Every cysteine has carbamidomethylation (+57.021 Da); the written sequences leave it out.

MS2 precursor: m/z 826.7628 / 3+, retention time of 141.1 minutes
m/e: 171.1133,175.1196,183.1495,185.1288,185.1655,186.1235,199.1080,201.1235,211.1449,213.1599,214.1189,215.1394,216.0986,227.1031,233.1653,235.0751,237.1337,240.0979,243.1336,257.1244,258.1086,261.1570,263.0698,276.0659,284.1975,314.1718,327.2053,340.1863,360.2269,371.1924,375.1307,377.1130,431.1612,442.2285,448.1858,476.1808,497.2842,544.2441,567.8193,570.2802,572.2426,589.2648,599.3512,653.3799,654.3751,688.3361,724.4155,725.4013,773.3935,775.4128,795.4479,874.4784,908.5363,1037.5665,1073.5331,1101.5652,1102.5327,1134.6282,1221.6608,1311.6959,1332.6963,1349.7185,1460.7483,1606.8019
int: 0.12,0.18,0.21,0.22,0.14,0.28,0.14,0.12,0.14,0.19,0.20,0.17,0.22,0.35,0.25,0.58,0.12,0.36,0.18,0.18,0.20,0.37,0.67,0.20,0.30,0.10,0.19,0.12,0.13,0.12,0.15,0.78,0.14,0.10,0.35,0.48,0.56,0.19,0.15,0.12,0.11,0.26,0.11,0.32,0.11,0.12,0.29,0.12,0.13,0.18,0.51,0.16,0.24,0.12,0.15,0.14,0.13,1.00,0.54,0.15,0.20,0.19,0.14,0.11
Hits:
- TCN[Deamidated]VLVALEQQSPEIAAGVHVNK 40%
What each peak is: 171.1133 = int VA | 185.1288 = int AL | 185.1655 = int VL-28 | 186.1235 = int VN-28 | 199.1080 = int PE-28 | 213.1599 = int VL | 214.1189 = int VN | 215.1394 = int LE-28 | 216.0986 = int QS | 227.1031 = int PE | 237.1337 = int VH | 240.0979 = int EQ-18 | 243.1336 = int LE | 257.1244 = int QQ | 258.1086 = int EQ | 261.1570 = y2 | 276.0659 = int CN[Deamidated] | 284.1975 = int LVA | 314.1718 = int ALE | 340.1863 = int PEI | 360.2269 = y3 | 371.1924 = int LEQ | 377.1130 = b3 | 442.2285 = int ALEQ | 448.1858 = a4 | 476.1808 = b4 | 497.2842 = y4 | 567.8193 = y11^2 | 572.2426 = b5-17 | 589.2648 = b5 | 653.3799 = y6 | 688.3361 = b6 | 724.4155 = y7 | 795.4479 = y8 | 908.5363 = y9 | 1037.5665 = y10 | 1134.6282 = y11 | 1221.6608 = y12 | 1332.6963 = y13-17 | 1349.7185 = y13 | 1460.7483 = y14-17 | 1606.8019 = y15

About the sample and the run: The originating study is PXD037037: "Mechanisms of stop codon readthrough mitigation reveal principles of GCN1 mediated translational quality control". The study's record names Caenorhabditis elegans and Homo sapiens. The protein sample was treated with trypsin for digestion. Instrument = Q Exactive HF; fragmentation = HCD.